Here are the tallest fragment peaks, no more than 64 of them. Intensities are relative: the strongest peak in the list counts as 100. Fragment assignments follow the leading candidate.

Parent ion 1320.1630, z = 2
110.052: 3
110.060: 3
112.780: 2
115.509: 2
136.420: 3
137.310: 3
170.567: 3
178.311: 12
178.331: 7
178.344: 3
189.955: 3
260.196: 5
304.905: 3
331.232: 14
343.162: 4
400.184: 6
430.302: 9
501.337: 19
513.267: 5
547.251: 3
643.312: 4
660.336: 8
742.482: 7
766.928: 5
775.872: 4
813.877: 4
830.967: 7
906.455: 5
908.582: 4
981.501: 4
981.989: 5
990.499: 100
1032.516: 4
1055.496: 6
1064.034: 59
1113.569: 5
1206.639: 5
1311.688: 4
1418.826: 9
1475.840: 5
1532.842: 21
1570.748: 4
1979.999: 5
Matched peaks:
y2 260.196
y3 331.232
b3 343.162
internal NDAV 400.184
y4 430.302
y5 501.337
b5 513.267
b6-NH3 643.312
b6 660.336
y8 742.482
y16^2+ 766.928
y17^2+ 830.967
y18^2+ 906.455
y20-H2O^2+ 981.501
y20-NH3^2+ 981.989
y20^2+ 990.499
y21^2+ 1064.034
y22^2+ 1113.569
y14 1418.826
y15 1475.840
y16 1532.842
y20 1979.999
Sequence: INDAVFPAC(+47.98)QGGPHNNTIAAVAVALK - 90%
Formula: C114H183N33O37S; Theoretical neutral mass: 2638.3173 Da; Precursor mass error: -2.2 ppm; Share of listed intensity explained: 79%; Precursor neutral mass: 2638.311 Da

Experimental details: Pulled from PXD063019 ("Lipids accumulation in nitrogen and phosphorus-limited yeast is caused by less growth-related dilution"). Species in the dataset: Yarrowia lipolytica and Rhodotorula toruloides. Digestion of the proteins employed trypsin. Which fragmentation method? HCD.